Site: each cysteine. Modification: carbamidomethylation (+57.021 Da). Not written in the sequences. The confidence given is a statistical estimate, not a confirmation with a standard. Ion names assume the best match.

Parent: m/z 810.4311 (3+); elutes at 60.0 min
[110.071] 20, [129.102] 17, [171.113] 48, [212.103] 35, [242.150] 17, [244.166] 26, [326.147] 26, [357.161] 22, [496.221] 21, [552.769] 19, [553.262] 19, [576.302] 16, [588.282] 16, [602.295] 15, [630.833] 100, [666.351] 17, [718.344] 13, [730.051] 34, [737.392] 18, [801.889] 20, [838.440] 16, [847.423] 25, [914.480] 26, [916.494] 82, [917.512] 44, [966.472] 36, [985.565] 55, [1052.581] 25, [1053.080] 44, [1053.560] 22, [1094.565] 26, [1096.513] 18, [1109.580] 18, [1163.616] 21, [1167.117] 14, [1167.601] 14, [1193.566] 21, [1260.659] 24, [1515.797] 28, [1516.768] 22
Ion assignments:
- 244.166: y2 +PK
- 985.565: y9
- 916.494: y17(2+)
- 1094.565: y20(2+) +PCV
- 730.051: y20(3+)
- 171.113: b2 +VA
- 242.150: b3 +A
- 966.472: b10
- 129.102: y1-H2O
- 357.161: internal-PCV
- 110.071: H immonium
Call: VAAPCVPPSSHELVPITTETVPK
Match probability: 0.90
Other candidates: none
Theoretical neutral mass: 2428.2672 Da
Mass error: +1.8 ppm
Intensity explained: 35%
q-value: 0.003
Protein's organism: Mus musculus
Observed mass: 2428.271 Da
Order not shown by the fragments: V1-A2, P4-V6, P7-S10, H11-V14, P15-V21, P22-K23

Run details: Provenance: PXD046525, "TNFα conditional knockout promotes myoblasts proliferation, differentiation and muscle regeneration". The sample was sourced from Mus musculus. The sample: material: primary myoblasts; genotype: floxed control (Tnf flox); time: 2 days differentiation; extract: nuclear protein fraction. Cleaved with trypsin. The fragmentation method was HCD, and the measurements were made on Orbitrap Exploris 480.